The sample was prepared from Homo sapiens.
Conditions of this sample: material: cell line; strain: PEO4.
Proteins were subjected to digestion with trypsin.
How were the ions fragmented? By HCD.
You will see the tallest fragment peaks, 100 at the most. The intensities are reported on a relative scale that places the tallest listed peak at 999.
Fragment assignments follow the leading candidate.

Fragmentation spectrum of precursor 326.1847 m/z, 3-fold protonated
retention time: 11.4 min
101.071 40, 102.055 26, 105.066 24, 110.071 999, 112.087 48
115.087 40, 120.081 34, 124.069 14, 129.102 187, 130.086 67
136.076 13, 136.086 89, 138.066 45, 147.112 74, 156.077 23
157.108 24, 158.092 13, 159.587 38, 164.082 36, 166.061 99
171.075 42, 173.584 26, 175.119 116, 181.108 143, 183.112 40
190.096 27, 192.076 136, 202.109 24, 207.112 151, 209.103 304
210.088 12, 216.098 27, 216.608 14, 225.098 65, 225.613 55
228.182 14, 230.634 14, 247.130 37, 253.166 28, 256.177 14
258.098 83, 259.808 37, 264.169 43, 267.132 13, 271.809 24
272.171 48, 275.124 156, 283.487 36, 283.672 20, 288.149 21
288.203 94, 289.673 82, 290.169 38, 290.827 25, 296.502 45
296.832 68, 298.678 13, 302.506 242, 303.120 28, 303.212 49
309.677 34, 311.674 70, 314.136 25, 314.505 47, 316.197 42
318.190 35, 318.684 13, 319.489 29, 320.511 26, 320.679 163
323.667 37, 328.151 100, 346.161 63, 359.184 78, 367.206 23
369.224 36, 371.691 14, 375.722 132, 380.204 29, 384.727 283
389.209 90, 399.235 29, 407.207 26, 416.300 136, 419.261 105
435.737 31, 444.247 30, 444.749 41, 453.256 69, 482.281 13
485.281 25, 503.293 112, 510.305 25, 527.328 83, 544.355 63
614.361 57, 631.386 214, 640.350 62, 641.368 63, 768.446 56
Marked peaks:
- imm(H), 110.07
- b_2, 209.10
- y_6++, 384.73
- y_7+++, 302.51
- y_5, 631.39
- y_1-H2O, 129.10
- internal HH, 275.12
- a_2, 181.11
- y_3, 416.30
- y_6-H2O++, 375.72
- b_3-H2O, 328.15
- y_4-NH3, 527.33
- y_1, 147.11
- y_7++, 453.26
- y_1-NH3, 130.09
- internal HS, 225.10
- b_3, 346.16
- y_4, 544.36
- y_5-NH3, 614.36
- y_6, 768.45
- y_2, 303.21
- imm(R-NH3), 112.09
- y_4-NH3++, 264.17
- y_5++, 316.20
- imm(Q), 101.07
- internal HH-CO, 247.13
- y_7-H2O++, 444.25
- internal SQ, 216.10
- b_7-NH3++, 407.21
- b_3++, 173.58
- precursor-NH3+++, 320.51
- internal SQLR, 485.28
Proposed peptides:
1. AHHSQLRK [high]
Mods: none
Cleavages seen: 7 of 7
Order taken from the database: none